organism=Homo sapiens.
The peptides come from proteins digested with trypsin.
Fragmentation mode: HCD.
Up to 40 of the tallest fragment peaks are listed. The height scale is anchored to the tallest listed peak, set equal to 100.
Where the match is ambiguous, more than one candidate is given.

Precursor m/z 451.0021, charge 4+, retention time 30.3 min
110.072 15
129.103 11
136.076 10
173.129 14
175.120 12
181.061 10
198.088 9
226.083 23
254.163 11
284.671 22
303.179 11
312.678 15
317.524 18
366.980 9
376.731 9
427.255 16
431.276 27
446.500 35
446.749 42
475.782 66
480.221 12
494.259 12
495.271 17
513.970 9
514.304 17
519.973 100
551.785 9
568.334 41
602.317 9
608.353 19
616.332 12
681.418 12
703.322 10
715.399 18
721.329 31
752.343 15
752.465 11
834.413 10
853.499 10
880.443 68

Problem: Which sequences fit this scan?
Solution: QDPRPGSLPTALHKQR
Match probability: 0.99
Alternatives: -

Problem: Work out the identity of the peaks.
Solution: 175.12 [y1], 303.18 [y2], 431.28 [y3], 568.33 [y4], 284.67 [y4^2], 681.42 [y5], 376.73 [y6^2], 853.50 [y7], 427.26 [y7^2], 475.78 [y8^2], 317.52 [y8^3], 519.97 [y14^3], 226.08 [b2-H2O], 480.22 [b4-NH3], 721.33 [b7-NH3], 834.41 [b8-NH3], 551.79 [b11-H2O^2], 446.50 [precursor-H2O^4], 446.75 [precursor-NH3^4], 254.16 [int. PR], 495.27 [int. PRPGS], 608.35 [int. PRPGSL], 110.07 [imm(H)]